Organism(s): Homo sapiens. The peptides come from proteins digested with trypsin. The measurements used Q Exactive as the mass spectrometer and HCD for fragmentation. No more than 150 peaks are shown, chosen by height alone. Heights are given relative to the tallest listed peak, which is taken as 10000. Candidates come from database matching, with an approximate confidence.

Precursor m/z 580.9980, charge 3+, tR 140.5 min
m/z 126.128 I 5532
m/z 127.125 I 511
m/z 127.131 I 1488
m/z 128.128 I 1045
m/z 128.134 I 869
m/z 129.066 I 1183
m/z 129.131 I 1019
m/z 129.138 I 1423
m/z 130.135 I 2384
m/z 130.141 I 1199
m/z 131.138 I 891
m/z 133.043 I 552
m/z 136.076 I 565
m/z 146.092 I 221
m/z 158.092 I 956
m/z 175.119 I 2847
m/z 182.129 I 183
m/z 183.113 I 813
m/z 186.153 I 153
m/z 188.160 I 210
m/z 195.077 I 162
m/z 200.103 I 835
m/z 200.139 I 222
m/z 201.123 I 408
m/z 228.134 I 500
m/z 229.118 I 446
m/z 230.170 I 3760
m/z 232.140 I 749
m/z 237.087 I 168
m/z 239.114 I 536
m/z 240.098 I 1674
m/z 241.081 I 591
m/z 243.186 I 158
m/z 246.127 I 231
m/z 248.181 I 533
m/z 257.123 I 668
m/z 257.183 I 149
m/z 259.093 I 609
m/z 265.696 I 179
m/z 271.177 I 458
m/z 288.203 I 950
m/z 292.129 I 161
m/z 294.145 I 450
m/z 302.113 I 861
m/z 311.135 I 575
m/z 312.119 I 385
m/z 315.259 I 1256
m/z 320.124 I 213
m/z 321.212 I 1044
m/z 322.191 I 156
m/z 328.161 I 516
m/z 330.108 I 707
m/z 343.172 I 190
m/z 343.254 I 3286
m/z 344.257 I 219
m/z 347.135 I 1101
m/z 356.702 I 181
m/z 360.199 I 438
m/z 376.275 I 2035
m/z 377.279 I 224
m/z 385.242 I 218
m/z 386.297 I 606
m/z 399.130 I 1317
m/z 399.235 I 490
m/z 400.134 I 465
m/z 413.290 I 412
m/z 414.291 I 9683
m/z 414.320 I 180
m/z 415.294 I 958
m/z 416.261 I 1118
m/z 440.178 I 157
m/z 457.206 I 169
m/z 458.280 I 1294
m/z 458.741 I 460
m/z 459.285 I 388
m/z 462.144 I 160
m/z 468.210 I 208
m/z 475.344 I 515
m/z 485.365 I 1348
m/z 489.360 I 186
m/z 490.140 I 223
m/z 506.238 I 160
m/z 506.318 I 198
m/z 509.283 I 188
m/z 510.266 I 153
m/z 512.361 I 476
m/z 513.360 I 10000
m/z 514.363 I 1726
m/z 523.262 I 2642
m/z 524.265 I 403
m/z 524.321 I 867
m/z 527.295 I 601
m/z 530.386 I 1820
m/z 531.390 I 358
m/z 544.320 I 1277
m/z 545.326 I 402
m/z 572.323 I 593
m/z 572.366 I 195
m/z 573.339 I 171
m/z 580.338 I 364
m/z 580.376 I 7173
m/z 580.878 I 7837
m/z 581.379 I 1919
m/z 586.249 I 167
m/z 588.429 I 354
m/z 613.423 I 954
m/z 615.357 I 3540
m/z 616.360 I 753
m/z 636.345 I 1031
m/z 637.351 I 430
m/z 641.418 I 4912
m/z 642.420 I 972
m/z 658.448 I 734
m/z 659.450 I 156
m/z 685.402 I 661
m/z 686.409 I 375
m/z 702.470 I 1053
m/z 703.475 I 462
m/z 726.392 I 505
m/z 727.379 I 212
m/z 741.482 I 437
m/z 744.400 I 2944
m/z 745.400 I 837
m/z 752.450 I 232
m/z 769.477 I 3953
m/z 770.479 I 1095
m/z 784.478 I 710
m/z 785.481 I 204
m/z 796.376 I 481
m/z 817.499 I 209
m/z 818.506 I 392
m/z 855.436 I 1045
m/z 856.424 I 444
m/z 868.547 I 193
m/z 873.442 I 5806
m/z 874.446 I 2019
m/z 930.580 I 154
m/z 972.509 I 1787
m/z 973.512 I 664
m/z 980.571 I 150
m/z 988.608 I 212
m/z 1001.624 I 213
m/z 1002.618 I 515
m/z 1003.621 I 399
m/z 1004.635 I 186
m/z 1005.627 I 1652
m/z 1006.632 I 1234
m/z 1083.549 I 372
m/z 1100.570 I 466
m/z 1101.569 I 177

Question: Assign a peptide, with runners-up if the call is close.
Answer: [+229.1629]-LAVQQVEEAQQLR (99%)

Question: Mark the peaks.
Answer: 175.119: y1, 288.203: y2, 416.261: y3, 544.320: y4, 615.357: y5, 744.400: y6, 873.442: y7, 972.509: y8, 1100.570: y9, 343.254: b1, 414.291: b2, 513.360: b3, 641.418: b4, 769.477: b5, 868.547: b6, 158.092: y1-NH3, 271.177: y2-NH3, 399.235: y3-NH3, 527.295: y4-NH3, 726.392: y6-H2O, 727.379: y6-NH3, 855.436: y7-H2O, 1083.549: y9-NH3, 752.450: b5-NH3, 315.259: a1, 386.297: a2, 485.365: a3, 613.423: a4, 741.482: a5, 200.103: int. AQ, 200.139: int. VQ-CO, 201.123: int. VE-CO, 228.134: int. VQ, 229.118: int. VE, 241.081: int. EE-H2O, 257.123: int. QQ, 259.093: int. EE, 328.161: int. AQQ, 457.206: int. EAQQ, 230.170: whole tag, 126.128: reporter ion, 127.125: reporter ion, 127.131: reporter ion, 128.128: reporter ion, 128.134: reporter ion, 129.131: reporter ion, 129.138: reporter ion, 130.135: reporter ion, 130.141: reporter ion, 131.138: reporter ion, 344.257: b1 isotope, 415.294: b2 isotope, 514.363: b3 isotope, 545.326: y4 isotope, 616.360: y5 isotope, 642.420: b4 isotope, 745.400: y6 isotope, 770.479: b5 isotope, 874.446: y7 isotope, 973.512: y8 isotope, 1101.569: y9 isotope

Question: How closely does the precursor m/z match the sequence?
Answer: The calculated m/z is 580.9984, so the error is -0.6 ppm.

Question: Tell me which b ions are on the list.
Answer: b1, b2, b3, b4, b5 and b6.